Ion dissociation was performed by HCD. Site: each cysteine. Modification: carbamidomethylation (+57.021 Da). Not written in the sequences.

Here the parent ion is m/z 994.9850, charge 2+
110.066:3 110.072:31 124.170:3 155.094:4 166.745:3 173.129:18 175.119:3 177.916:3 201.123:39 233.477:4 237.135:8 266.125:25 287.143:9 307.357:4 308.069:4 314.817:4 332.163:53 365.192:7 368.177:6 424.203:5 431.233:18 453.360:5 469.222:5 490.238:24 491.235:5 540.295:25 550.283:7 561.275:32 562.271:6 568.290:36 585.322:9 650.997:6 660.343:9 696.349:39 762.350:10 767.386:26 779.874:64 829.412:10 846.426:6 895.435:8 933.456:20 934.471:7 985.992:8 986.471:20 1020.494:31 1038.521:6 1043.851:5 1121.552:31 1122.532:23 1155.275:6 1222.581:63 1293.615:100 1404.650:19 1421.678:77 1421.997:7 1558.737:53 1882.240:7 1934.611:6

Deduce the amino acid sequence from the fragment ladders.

The precursor sits at m/z 994.9850 with charge 2+, so the neutral mass is 1987.955 Da.

With water plus a proton (19.018) as the starting point, the y ladder from the C-terminus reads:
y1 175.119: +156.101 = R
y? 490.238: +315.119 = a gap (could be E + W, in either order)
y? 561.275: +71.037 = A
y? 660.343: +99.068 = V
y? 846.426: +186.083 = W
y? 933.456: +87.030 = S
y? 1020.494: +87.038 = S
y? 1222.581: +202.087 = a gap (could be A + M, or T + T, in either order)
y? 1293.615: +71.034 = A
y? 1421.678: +128.063 = Q
y? 1558.737: +137.059 = H
Step from the last y ion to MH+: 430.23 = an unread stretch

From the N-terminus, the b series, with one proton (1.007) as its origin:
b2 201.123: +200.116 = a gap (could be L/I + S, or T + V, in either order)
b3 332.163: +131.040 = M
b4 431.233: +99.070 = V
b5 568.290: +137.057 = H
b6 696.349: +128.059 = Q
b7 767.386: +71.037 = A

Sequence with mass gaps: <gap 200.116>MVHQA<gap 202.087>SSWVA<gap 315.119>R.

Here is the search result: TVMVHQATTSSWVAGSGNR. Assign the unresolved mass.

TV accounts for the 200.116 gap (calc. 200.116).
TT accounts for the 202.087 gap (calc. 202.095).
GSGN accounts for the 315.119 gap (calc. 315.118).
The peptide's calculated mass is 1987.953 Da.

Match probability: 0.99
Fragment matches: 110.072 [imm(H)], 173.129 [a2], 175.119 [y1], 201.123 [b2], 237.135 [int VH], 266.125 [int HQ], 332.163 [b3], 365.192 [int VHQ], 368.177 [int MVH], 431.233 [b4], 490.238 [y5], 540.295 [a5], 550.283 [b5-H2O], 561.275 [y6], 568.290 [b5], 660.343 [y7], 696.349 [b6], 767.386 [b7], 779.874 [y15++], 829.412 [y16++], 846.426 [y8], 933.456 [y9], 985.992 [p-H2O++], 986.471 [p-NH3++], 1020.494 [y10], 1222.581 [y12], 1293.615 [y13], 1404.650 [y14-NH3], 1421.678 [y14], 1558.737 [y15]